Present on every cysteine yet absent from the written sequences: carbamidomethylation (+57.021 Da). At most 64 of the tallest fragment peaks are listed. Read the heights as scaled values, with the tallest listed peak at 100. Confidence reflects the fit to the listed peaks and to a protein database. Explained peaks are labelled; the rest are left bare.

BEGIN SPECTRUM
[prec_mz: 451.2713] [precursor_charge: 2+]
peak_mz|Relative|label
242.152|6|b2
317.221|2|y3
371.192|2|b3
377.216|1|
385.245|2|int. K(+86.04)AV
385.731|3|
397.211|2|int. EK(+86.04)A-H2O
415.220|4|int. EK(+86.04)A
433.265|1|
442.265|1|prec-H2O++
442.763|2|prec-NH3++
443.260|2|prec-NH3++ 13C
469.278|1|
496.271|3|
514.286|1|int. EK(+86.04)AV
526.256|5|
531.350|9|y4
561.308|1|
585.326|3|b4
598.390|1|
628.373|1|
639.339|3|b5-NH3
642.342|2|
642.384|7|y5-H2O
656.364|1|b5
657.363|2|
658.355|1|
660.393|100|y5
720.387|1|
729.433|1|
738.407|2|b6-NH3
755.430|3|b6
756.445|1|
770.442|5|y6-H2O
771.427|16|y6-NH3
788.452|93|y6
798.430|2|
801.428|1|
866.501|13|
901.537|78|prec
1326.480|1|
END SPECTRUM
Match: IQEK(+86.04)AVK (0.90)
Modifications: hydroxyisobutyrylation on K4
Chemical formula: C40H72N10O13
Monoisotopic mass: 900.5280 Da
Bond coverage: 6 of 6
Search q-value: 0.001
Protein match: aldose reductase (Akr1b10, Q8BIV6)
Residues: 63-69
Residues whose order the peaks leave open: none

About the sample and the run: Sample from Mus musculus. Sample details: material: kidney. Digest: trypsin. The data come from timsTOF Pro. Processing: isotope clusters collapsed and converted to charge 1; other peaks left as measured.